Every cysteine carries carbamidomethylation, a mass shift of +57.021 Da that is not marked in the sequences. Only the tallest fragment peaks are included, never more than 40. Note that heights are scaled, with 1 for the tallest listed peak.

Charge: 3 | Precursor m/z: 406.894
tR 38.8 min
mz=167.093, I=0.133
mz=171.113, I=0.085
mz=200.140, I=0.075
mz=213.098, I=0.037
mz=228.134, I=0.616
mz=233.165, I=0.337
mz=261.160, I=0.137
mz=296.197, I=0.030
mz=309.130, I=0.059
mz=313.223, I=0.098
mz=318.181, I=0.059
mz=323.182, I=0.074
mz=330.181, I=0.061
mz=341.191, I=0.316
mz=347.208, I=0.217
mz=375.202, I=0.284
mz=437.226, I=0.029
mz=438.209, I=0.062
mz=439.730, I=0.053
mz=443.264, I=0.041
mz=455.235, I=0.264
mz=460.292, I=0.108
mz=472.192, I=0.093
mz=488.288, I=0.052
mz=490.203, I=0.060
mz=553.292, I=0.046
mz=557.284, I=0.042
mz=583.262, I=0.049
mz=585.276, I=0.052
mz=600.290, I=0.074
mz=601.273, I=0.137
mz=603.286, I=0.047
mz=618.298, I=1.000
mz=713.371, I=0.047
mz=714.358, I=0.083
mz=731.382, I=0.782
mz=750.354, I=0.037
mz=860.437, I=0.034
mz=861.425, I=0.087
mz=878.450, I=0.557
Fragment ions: 618.298 is y4 | 731.382 is y5 +L | 878.450 is y6 +F | 439.730 is y6(2+) | 228.134 is b2 +QV | 488.288 is b4 +LF | 600.290 is y4-H2O | 601.273 is y4-NH3 | 713.371 is y5-H2O | 714.358 is y5-NH3 | 860.437 is y6-H2O | 861.425 is y6-NH3 | 200.140 is a2 | 313.223 is a3 | 460.292 is a4 | 233.165 is int(LF-CO) | 261.160 is int(LF)
Candidates:
1. QVLFLEWQR [98%]
Modifications: none; Chemical formula: C58H87N15O14; Bond coverage: 4 of 8; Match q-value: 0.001

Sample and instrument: The material is from Rattus rattus. Ap2m1 (μ2) protein analysed for phosphosites on an LTQ Orbitrap Elite. Conditions of this sample: treatment: p70S6 kinase inhibitor. Cleaved with trypsin. Acquisition details: instrument LTQ Orbitrap Elite, fragmentation HCD.